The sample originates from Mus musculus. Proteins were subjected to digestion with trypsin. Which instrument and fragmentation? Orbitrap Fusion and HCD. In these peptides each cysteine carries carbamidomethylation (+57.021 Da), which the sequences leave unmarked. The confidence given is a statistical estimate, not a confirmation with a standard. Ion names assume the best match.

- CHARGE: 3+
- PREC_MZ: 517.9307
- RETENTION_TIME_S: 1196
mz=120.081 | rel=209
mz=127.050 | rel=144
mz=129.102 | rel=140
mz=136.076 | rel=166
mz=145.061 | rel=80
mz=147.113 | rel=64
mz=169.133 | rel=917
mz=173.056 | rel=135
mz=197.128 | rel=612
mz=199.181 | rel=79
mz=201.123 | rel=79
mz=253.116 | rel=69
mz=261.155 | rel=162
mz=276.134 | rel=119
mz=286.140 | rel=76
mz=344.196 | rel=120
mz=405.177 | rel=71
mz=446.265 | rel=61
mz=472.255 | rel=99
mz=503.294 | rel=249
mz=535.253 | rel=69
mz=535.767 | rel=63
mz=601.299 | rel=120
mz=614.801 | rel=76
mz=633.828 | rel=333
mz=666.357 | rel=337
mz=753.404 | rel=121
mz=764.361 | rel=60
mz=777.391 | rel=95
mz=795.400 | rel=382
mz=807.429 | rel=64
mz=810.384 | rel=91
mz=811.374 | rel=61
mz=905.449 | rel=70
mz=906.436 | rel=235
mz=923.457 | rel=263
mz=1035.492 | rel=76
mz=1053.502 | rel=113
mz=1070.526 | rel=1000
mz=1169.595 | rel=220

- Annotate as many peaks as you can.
  120.081 → F immonium
129.102 → y1-H2O
136.076 → Y immonium
145.061 → a2
147.113 → y1
169.133 → int. PV-CO
173.056 → b2
197.128 → int. PV
261.155 → y2
276.134 → int. FQ
286.140 → b3
344.196 → int. PVF
405.177 → int. FQE
472.255 → int. PVFQ
503.294 → y3
535.253 → int. EYK[GG]
535.767 → y7++
601.299 → int. PVFQE
633.828 → y9++
666.357 → y4
764.361 → int. PVFQEY
777.391 → y5-H2O
795.400 → y5
905.449 → y6-H2O
906.436 → y6-NH3
923.457 → y6
1053.502 → y7-NH3
1070.526 → y7
1169.595 → y8

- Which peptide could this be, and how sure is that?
  GDIPVFQEYK[GG]NK
ID confidence: near certain

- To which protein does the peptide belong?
  Cytochrome P450 2E1 (Cyp2e1, Q05421), residues 101 to 112.

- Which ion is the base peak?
  m/z 1070.526, ion y7, the last 7 residues (FQEYKNK), charge 1+.

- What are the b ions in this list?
  b2 and b3.

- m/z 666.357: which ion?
  Peak at m/z 666.357, assigned y4: the last 4 residues (YKNK), charge 1+.